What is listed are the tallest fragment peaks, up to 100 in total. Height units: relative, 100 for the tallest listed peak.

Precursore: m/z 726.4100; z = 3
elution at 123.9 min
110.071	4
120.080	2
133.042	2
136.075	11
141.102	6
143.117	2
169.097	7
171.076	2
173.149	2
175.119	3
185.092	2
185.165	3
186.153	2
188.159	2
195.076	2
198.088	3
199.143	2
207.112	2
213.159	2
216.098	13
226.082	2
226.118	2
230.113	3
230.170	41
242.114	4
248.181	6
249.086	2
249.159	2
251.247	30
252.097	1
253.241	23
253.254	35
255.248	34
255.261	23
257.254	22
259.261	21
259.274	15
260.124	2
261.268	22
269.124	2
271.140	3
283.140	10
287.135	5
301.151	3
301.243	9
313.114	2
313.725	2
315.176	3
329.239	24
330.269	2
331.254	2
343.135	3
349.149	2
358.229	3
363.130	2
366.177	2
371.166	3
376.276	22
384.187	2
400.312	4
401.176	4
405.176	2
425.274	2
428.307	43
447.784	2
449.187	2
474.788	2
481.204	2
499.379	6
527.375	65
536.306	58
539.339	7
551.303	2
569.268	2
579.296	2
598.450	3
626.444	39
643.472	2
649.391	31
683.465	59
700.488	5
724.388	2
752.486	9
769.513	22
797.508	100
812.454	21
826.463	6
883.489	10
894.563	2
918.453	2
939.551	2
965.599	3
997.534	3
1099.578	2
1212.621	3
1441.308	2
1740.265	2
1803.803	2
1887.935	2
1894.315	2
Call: [+229.1629]-VVVVGNPANTNAYIC[+57.0215]K[+229.1629]
Confidence in the match: almost certain
Monoisotopic mass: 2176.2080 Da
Precursor mass error: +0.1 ppm
Explained intensity: 64%
Bonds covered: 14 of 15
Protein: Malate dehydrogenase (MGAL_10B049307, Q3S892)
What each peak is:
| m/z | ion |
|---|---|
| 133.04 | imm C(cam) |
| 136.08 | imm Y |
| 141.10 | PA-CO internal |
| 169.10 | PA internal |
| 198.09 | NT-H2O internal |
| 199.14 | VV internal |
| 216.10 | NT internal |
| 230.17 | whole tag |
| 269.12 | GNP internal |
| 271.14 | VGN internal |
| 283.14 | NPA internal |
| 287.14 | ANT internal |
| 301.24 | a(1) |
| 329.24 | b(1) |
| 349.15 | NAY internal |
| 376.28 | y(1) |
| 384.19 | PANT internal |
| 400.31 | a(2) |
| 401.18 | ANTN internal |
| 428.31 | b(2) |
| 499.38 | a(3) |
| 527.38 | b(3) |
| 536.31 | y(2) |
| 569.27 | PANTNA internal |
| 598.45 | a(4) |
| 626.44 | b(4) |
| 649.39 | y(3) |
| 683.47 | b(5) |
| 769.51 | a(6) |
| 797.51 | b(6) |
| 812.45 | y(4) |
| 883.49 | y(5) |
| 894.56 | b(7) |
| 965.60 | b(8) |
| 997.53 | y(6) |
| 1212.62 | y(8) |

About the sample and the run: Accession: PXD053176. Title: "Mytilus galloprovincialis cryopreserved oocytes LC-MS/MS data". organism=Mytilus galloprovincialis. Experimental condition: material: oocytes; multiplexed conditions: seawater control, DMSO 1.5 M, ethylene glycol 1.5 M, each cryoprotectant with flash freezing or monitored slow freezing; fraction: 7. The proteins had been digested by trypsin. Spectra from LTQ Orbitrap Elite.